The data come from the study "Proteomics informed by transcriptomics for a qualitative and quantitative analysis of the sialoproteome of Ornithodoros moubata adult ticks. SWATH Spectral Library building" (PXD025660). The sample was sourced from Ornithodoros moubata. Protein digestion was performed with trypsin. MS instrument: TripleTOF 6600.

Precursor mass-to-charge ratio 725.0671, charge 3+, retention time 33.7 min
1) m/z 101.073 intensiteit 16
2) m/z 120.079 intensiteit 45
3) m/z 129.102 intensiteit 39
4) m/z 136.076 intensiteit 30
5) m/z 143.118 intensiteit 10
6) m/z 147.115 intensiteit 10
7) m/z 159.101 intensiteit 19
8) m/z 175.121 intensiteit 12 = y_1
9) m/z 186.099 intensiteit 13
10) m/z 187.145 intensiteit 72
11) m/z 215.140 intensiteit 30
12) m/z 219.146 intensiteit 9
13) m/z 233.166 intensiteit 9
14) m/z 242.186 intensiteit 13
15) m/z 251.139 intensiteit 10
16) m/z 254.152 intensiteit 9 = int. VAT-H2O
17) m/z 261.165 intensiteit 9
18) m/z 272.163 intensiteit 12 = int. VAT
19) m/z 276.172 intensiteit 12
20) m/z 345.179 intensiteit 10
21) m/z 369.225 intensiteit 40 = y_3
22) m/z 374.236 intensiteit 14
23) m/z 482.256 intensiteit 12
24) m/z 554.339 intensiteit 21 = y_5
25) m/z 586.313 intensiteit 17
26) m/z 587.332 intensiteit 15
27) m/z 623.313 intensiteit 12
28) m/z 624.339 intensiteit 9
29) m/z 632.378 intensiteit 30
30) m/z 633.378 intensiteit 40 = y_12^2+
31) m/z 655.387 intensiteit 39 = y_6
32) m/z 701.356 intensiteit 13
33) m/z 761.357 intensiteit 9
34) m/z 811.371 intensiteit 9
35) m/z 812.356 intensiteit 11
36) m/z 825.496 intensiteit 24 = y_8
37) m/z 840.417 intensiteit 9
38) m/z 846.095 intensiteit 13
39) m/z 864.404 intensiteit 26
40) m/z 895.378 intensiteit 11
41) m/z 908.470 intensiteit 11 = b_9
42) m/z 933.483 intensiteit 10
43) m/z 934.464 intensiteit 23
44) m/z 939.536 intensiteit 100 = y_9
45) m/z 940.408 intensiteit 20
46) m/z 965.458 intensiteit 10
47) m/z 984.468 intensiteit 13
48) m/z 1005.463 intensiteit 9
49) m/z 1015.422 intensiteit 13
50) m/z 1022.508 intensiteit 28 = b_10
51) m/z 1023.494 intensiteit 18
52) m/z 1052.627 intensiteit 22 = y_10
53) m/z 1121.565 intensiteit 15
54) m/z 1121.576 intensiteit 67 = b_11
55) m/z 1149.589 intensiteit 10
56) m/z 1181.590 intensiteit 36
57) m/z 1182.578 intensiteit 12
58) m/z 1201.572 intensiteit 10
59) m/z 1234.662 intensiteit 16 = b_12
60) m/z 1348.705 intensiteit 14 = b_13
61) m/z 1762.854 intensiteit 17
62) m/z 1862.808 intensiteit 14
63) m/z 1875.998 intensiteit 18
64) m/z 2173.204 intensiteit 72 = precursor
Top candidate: IAMGHLAVDNVINVATGKPPR (almost certain)
Mods: none; Formula: C95H161N29O27S; Precursor mass error: -2.0 ppm; Backbone bonds with an ion: 9 of 20; Organism: Ornithodoros moubata; Observed mass: 2172.179 Da